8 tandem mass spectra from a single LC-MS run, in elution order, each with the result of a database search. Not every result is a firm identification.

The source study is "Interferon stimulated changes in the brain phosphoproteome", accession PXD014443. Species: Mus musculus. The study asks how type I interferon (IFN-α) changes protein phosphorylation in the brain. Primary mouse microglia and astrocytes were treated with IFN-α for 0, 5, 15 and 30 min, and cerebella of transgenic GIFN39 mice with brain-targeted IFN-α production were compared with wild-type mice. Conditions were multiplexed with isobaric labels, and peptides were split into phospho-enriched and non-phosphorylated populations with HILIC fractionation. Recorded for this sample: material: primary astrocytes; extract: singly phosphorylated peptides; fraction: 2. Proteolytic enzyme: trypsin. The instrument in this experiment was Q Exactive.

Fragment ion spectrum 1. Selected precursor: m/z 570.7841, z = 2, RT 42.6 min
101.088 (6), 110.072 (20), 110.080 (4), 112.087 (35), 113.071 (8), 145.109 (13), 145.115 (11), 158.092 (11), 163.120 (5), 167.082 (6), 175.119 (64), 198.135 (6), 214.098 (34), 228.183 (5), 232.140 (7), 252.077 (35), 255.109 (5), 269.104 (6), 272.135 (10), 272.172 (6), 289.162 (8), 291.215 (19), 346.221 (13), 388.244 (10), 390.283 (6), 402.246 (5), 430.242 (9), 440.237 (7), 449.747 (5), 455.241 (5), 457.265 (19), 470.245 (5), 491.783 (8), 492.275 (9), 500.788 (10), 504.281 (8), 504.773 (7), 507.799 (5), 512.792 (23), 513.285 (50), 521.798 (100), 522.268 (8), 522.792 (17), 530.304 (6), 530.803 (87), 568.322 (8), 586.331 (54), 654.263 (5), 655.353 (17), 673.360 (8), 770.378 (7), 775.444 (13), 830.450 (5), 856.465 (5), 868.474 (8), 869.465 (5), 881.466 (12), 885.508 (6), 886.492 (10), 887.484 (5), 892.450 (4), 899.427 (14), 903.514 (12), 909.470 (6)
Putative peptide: (itraq4)-SRS(ph)PSLNR (0.99)
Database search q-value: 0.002
Protein: SH3 and multiple ankyrin repeat domains protein 2 (Shank2, Q80Z38)
Residues whose order the peaks leave open: P4-S5
Interpreted peaks:
ion	m/z
y1	175.119
y2	289.162
y3	402.246
y5	586.331
b1	232.140
b2	388.244
y1-NH3	158.092
y2-NH3	272.135
y5-H2O	568.322
y6-H3PO4	655.353
b3-H3PO4	457.265
b7-H3PO4	868.474
precursor-H3PO4++	521.798
Imm-R-NH3	112.087
tag ion	145.109

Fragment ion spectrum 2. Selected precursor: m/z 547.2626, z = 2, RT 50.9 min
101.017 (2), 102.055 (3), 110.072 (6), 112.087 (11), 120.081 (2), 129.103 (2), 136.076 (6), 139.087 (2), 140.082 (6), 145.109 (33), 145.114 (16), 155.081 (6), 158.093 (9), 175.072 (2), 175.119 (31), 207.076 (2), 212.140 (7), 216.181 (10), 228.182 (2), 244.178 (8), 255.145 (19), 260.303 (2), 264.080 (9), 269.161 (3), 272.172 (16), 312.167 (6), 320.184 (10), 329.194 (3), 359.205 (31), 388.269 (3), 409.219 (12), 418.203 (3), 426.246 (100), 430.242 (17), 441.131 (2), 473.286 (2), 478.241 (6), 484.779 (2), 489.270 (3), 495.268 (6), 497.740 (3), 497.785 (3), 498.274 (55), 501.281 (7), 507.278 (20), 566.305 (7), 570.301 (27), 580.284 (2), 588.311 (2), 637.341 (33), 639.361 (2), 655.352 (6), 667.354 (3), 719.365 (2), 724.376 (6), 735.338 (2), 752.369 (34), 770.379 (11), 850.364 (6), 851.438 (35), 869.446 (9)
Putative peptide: (itraq4)-VDAAS(ph)PGPR (0.99)
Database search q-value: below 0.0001
Protein: Bridge-like lipid transfer protein family member 1 (Bltp1, A2AAE1)
Residues whose order the peaks leave open: none
Interpreted peaks:
ion	m/z
y1	175.119
y2	272.172
y3	329.194
y4	426.246
b1	244.178
b2	359.205
b3	430.242
b4	501.281
y1-NH3	158.093
y2-NH3	255.145
y3-NH3	312.167
y4-NH3	409.219
y5-H3PO4	495.268
y6-H3PO4	566.305
y7-H3PO4	637.341
y8-H3PO4	752.369
b5-H3PO4	570.301
b6-H3PO4	667.354
b7-H3PO4	724.376
a1	216.181
a4	473.286
precursor-H3PO4++	498.274
PG internal	155.081
Imm-R-NH3	112.087
tag ion	145.109

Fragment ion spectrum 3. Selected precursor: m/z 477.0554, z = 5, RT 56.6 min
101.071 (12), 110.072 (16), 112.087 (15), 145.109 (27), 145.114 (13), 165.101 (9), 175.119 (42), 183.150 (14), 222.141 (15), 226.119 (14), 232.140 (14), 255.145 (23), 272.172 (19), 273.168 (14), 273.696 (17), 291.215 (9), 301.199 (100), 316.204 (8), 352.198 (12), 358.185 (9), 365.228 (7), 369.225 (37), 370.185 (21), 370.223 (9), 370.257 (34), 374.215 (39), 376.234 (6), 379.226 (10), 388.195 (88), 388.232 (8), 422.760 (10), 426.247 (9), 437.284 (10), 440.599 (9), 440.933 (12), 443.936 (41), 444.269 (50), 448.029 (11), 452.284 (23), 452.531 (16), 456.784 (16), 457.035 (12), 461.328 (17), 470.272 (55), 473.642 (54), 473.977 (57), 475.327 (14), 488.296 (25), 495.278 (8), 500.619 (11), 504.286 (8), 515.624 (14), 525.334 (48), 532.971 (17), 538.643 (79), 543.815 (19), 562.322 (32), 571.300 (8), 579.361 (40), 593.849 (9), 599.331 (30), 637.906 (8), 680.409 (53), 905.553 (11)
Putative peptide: (itraq4)-QTPQAPQS(ph)PRRPPHPLPPR (0.99)
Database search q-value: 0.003
Protein: Nucleoprotein TPR (Tpr, F6ZDS4)
Residues whose order the peaks leave open: P3-Q4, P6-S8, P9-H14, P15-L16
Interpreted peaks:
ion	m/z
y1	175.119
y2	272.172
y3	369.225
y5	579.361
y11+++	440.599
y14+++	571.300
b1	273.168
b2	374.215
b4	599.331
y2-NH3	255.145
y3-NH3	352.198
Imm-Q	101.071
Imm-H	110.072
Imm-R-NH3	112.087
tag ion	145.109
y11+++ isotope	440.933

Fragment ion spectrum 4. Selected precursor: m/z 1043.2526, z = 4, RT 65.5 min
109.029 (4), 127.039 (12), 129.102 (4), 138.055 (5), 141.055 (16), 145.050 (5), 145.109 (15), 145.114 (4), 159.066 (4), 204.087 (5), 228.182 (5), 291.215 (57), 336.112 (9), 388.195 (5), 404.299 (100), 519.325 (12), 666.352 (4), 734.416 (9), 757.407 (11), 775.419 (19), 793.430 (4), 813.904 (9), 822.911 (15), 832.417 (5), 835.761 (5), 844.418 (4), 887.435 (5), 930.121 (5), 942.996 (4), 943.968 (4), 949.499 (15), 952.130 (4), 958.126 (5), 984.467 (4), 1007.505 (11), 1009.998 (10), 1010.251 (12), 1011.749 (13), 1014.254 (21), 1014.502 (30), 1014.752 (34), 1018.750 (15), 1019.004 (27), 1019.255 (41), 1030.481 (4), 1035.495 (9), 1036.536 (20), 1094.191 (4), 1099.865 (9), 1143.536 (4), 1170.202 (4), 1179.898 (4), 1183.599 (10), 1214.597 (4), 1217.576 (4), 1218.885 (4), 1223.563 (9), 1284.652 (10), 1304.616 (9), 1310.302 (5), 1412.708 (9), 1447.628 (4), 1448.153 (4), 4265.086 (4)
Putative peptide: (itraq4)-SSSK(itraq4)DS(ph)RPSQAAGDNQGDEAK(itraq4)EQTFSGGTSQDIK(itraq4) (0.25); (itraq4)-S(ph)SSK(itraq4)DSRPSQAAGDNQGDEAK(itraq4)EQTFSGGTSQDIK(itraq4) (0.20); (itraq4)-SSS(ph)K(itraq4)DSRPSQAAGDNQGDEAK(itraq4)EQTFSGGTSQDIK(itraq4) (0.15); (itraq4)-SS(ph)SK(itraq4)DSRPSQAAGDNQGDEAK(itraq4)EQTFSGGTSQDIK(itraq4) (0.15)
Interpreted peaks (best match):
ion	m/z
y1	291.215
y2	404.299
y3	519.325
y5	734.416
y8	949.499
y9	1036.536
y10	1183.599
y11	1284.652
y12	1412.708
y15++	942.996
y16++	1007.505
y20++	1214.597
b5	793.430
b3-H2O	388.195
b5-H2O	775.419
b14-H3PO4++	822.911
b16-H3PO4++	943.968
precursor-H3PO4++++	1018.750
tag ion	145.109
precursor-H3PO4++++ isotope	1019.004
precursor-H3PO4++++ 2nd isotope	1019.255

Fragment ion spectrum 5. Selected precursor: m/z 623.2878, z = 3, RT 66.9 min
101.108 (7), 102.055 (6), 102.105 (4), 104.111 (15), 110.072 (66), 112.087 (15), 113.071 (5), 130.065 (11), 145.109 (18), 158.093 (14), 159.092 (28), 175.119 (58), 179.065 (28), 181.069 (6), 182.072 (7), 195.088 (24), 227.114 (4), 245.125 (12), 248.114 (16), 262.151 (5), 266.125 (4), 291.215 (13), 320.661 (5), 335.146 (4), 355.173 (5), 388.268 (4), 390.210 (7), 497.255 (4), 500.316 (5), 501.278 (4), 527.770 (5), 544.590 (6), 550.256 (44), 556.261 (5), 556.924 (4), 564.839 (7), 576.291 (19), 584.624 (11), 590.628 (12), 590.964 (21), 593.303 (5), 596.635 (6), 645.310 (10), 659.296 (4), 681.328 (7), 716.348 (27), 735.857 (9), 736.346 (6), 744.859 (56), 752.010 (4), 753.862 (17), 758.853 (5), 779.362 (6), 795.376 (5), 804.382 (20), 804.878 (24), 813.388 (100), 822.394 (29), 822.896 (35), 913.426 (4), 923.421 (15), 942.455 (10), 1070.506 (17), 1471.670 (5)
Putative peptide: (itraq4)-HGASWGASRAS(ph)WGASR (0.98)
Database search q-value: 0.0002
Protein: Cdc42 effector protein 1 (Cdc42ep1, Q91W92)
Residues whose order the peaks leave open: H1-S4, W5-R9, A10-S11, G13-A14
Interpreted peaks:
ion	m/z
y1	175.119
y2	262.151
y4	390.210
y5	576.291
b4	497.255
b9++	527.770
y1-NH3	158.093
y2-NH3	245.125
y6-H3PO4	645.310
y7-H3PO4	716.348
y15-H3PO4++	744.859
precursor-H3PO4+++	590.628
Imm-H	110.072
Imm-R-NH3	112.087
Imm-W	159.092
tag ion	145.109
precursor-H3PO4+++ isotope	590.964

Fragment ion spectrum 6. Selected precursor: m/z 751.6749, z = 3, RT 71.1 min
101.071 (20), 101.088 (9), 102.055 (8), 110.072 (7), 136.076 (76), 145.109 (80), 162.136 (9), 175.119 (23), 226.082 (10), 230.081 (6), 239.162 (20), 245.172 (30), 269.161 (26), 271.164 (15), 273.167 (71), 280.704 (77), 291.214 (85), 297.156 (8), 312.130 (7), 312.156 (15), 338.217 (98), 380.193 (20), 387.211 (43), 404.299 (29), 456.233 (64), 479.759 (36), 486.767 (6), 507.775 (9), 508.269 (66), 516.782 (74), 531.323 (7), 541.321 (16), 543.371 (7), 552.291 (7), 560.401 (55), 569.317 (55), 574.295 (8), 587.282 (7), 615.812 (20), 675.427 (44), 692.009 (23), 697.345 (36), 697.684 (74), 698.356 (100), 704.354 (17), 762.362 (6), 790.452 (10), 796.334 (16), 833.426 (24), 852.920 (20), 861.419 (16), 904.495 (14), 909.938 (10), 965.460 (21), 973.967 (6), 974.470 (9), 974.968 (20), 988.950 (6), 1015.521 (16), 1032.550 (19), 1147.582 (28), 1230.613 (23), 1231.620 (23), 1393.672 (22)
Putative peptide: (itraq4)-QNS(ph)LEYM(ox)DQNDDRLK(itraq4) (0.99)
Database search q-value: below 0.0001
Protein: Hepatic and glial cell adhesion molecule (Hepacam, Q640R3)
Residues whose order the peaks leave open: S3-E5, Y6-M7
Interpreted peaks:
ion	m/z
y1	291.214
y2	404.299
y3	560.401
y3++	280.704
y4	675.427
y4++	338.217
y5	790.452
y6	904.495
y7	1032.550
y7++	516.782
y8	1147.582
y8++	574.295
b1	273.167
b2	387.211
b5	796.334
y3-NH3	543.371
y7-NH3	1015.521
y7-H2O++	507.775
y7-NH3++	508.269
y9-CH4SO	1230.613
b3-H3PO4	456.233
b4-H3PO4	569.317
b5-H3PO4	698.356
b6-H3PO4	861.419
a1	245.172
Imm-Q	101.071
Imm-E	102.055
Imm-Y	136.076
tag ion	145.109
y9-CH4SO isotope	1231.620

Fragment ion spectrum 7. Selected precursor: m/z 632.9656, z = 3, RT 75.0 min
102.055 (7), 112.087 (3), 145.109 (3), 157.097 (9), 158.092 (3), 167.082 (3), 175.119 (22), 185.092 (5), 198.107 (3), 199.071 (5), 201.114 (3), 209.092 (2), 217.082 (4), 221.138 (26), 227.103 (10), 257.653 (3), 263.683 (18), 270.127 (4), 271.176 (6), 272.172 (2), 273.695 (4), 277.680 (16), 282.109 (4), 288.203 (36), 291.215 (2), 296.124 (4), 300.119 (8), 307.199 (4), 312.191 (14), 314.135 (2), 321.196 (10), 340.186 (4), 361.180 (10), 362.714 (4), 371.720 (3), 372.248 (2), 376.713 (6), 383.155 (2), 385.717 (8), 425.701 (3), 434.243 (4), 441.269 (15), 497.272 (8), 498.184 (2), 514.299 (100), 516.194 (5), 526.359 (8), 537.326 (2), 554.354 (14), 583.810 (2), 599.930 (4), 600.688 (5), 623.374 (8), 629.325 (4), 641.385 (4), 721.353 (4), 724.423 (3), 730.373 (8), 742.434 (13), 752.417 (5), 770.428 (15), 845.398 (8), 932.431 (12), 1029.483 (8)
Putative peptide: (itraq4)-RAS(ph)ISEPSDTDPELR (0.99)
Protein: Serine/threonine-protein kinase 11-interacting protein (Stk11ip, Q3TAA7)
Residues whose order the peaks leave open: R1-A2, I4-E6, P12-E13
Interpreted peaks:
ion	m/z
y1	175.119
y2	288.203
y4	514.299
y4++	257.653
y5	629.325
y6	730.373
y7	845.398
y8	932.431
y9	1029.483
b2	372.248
b3++	270.127
y1-NH3	158.092
y2-NH3	271.176
y4-NH3	497.272
b3-H3PO4	441.269
b3-H3PO4++	221.138
b4-H3PO4	554.354
b4-H3PO4++	277.680
b5-H3PO4	641.385
b5-H2O	721.353
b5-H3PO4++	321.196
b5-H2O++	361.180
b6-H3PO4	770.428
b6-H3PO4++	385.717
b6-H2O++	425.701
b7-H3PO4++	434.243
PS-CO internal	157.097
PS-H2O internal	167.082
PS internal	185.092
SE-H2O internal	199.071
EP-H2O internal	209.092
SE internal	217.082
EP internal	227.103
PSD-H2O internal	282.109
SEP-H2O internal	296.124
PSD internal	300.119
SEP internal	314.135
PEL internal	340.186
PSDTD internal	516.194
Imm-E	102.055
Imm-R-NH3	112.087
tag ion	145.109

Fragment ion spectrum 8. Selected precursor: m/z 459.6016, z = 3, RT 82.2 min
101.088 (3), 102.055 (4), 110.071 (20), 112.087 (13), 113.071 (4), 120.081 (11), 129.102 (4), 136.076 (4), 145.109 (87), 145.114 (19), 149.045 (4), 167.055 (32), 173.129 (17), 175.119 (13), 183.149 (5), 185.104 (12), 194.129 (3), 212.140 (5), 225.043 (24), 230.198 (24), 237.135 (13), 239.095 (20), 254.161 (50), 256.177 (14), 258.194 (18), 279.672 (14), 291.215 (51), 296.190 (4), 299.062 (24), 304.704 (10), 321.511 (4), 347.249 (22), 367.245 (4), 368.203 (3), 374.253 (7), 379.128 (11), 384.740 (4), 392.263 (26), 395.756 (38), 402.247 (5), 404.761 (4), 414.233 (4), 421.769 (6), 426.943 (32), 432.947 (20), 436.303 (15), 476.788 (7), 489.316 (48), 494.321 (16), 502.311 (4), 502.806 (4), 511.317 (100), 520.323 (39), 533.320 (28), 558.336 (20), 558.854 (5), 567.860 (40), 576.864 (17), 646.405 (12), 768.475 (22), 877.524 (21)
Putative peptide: (itraq4)-IPRPLS(ph)PTK(itraq4) (0.95)
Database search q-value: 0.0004
Residues whose order the peaks leave open: P2-R3, L5-S6
Interpreted peaks:
ion	m/z
y1	291.215
y2	392.263
y3	489.316
b1	258.194
b3++	256.177
b4++	304.704
y2-H2O	374.253
y4-H3PO4	558.336
y4-H3PO4++	279.672
y6-H3PO4	768.475
y6-H3PO4++	384.740
y8-H3PO4++	511.317
b3-NH3	494.321
b4-NH3++	296.190
b6-H3PO4++	395.756
a1	230.198
precursor-H3PO4+++	426.943
PR internal	254.161
RPL internal	367.245
Imm-R-NH3	112.087
tag ion	145.109